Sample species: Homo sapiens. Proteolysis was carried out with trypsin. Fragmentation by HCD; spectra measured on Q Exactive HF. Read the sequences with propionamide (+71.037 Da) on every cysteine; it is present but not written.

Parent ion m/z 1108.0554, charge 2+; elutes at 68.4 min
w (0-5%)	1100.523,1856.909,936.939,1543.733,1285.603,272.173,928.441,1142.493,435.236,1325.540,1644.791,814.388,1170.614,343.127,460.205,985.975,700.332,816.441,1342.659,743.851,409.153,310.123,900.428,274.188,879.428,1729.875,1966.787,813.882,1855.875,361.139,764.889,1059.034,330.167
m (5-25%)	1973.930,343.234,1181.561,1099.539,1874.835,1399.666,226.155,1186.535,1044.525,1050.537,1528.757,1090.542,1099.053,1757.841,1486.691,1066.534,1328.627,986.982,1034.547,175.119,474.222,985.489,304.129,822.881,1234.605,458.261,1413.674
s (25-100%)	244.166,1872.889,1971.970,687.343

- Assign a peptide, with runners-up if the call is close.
  DTSGVARPPGQDFASGTLDVPK 99%

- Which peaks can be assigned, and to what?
  226.155 = y2-H2O; 244.166 = y2; 330.167 = internal TLD; 343.127 = b4-H2O; 343.234 = y3; 361.139 = b4; 458.261 = y4; 460.205 = b5; 687.343 = b7; 700.332 = b14++; 743.851 = b15++; 764.889 = y15++; 813.882 = b17-H2O++; 814.388 = b17-H2O++ iso1; 816.441 = y8; 822.881 = b17++; 879.428 = b18++; 928.441 = b19-NH3++; 936.939 = b19++; 1034.547 = y10; 1050.537 = y21++; 1066.534 = b11; 1099.053 = prec-H2O++; 1099.539 = prec-NH3++; 1181.561 = b12; 1328.627 = b13; 1399.666 = b14; 1413.674 = y14-H2O; 1486.691 = b15; 1528.757 = y15; 1543.733 = b16; 1644.791 = b17; 1757.841 = b18; 1855.875 = b19-NH3; 1872.889 = b19; 1971.970 = b20

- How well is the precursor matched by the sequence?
  +2.1 ppm, based on a calculated m/z of 1108.0531.